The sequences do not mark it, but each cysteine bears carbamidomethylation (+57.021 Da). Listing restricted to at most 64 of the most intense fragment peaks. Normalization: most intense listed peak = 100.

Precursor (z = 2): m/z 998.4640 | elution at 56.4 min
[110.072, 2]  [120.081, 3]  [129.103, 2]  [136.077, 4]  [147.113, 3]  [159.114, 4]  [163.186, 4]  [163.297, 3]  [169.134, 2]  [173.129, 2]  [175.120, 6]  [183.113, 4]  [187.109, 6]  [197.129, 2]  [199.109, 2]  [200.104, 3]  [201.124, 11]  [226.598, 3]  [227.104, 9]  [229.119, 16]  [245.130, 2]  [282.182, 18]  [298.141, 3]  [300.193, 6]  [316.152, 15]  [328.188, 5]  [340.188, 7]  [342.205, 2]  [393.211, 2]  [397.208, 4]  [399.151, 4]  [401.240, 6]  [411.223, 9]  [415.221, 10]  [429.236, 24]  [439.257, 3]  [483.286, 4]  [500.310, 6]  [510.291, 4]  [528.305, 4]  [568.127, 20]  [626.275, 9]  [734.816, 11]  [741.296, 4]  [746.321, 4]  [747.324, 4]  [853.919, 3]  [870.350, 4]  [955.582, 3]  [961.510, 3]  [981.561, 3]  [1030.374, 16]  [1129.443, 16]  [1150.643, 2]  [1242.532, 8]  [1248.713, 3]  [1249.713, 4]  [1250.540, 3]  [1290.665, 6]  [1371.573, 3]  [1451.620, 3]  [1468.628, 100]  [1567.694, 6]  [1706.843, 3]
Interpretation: LSVEVPEIVCEDCYQR
P(correct): 99%
Monoisotopic mass: 1994.9078 Da
Cleavages seen: 12 of 15
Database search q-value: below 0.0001
Protein: Trigger factor-like protein TIG, Chloroplastic (TIG, Q8S9L5)
Location: 110-125
Species: Arabidopsis thaliana
Ion assignments: 1468.63 [y_11], 429.24 [b_4], 282.18 [b_3-18], 1030.37 [y_7], 1129.44 [y_8], 229.12 [int VE], 316.15 [int SVE], 734.82 [y_11^2], 201.12 [b_2], 415.22 [int SVEV], 626.28 [y_4], 227.10 [int PE], 411.22 [b_4-18], 1242.53 [y_9], 340.19 [int PEI], 187.11 [int SV], 300.19 [b_3], 1567.69 [y_12], 401.24 [a_4], 175.12 [y_1], 500.31 [a_5], 328.19 [int VEV], 159.11 [int SV-28], 741.30 [y_5], 528.31 [b_5], 510.29 [b_5-18], 183.11 [b_2-18], 136.08 [imm Y], 870.35 [y_6], 298.14 [int SVE-18], 1371.57 [y_10], 439.26 [int VPEI], 197.13 [int VP], 342.21 [int EIV], 199.11 [int PE-28], 173.13 [a_2], 169.13 [int VP-28]

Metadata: Organism of origin: Arabidopsis thaliana. The sample: strain: Col-0; genotype: wild type; treatment: 15N metabolic labelling. Peptides were generated by digestion with trypsin. The mass spectrometer used was Orbitrap Exploris 240, with HCD as the fragmentation method.